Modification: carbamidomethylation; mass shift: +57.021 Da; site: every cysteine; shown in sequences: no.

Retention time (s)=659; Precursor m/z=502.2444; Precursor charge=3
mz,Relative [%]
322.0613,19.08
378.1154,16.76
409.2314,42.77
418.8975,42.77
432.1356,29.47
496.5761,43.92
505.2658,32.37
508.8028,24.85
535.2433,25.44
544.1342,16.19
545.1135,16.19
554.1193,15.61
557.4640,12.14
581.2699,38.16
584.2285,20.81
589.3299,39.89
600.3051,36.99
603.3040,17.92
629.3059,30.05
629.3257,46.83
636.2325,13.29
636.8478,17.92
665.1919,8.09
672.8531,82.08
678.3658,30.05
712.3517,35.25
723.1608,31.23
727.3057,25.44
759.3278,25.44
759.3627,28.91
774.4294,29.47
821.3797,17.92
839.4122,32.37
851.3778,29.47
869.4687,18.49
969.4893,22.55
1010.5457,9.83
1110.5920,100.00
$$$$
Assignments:
| m/z | ion |
|---|---|
| 505.2658 | y(8)²⁺ |
| 1110.5920 | y(9) +T |
| 629.3257 | y(10)²⁺ +F |
| 672.8531 | y(11)²⁺ +S |
| 496.5761 | precursor-NH3³⁺ |
Candidate: CSFTKKDTQYAR (90%)
Calculated monoisotopic mass: 1503.7140 Da; Precursor neutral mass: 1503.711 Da; Order not fixed by the main ion series: K5-R12

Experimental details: The sample was sourced from Caulobacter vibrioides NA1000. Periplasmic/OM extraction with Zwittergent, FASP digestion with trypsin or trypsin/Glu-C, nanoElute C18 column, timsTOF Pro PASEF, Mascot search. Proteolytic enzyme: trypsin. Instrument | timsTOF Pro.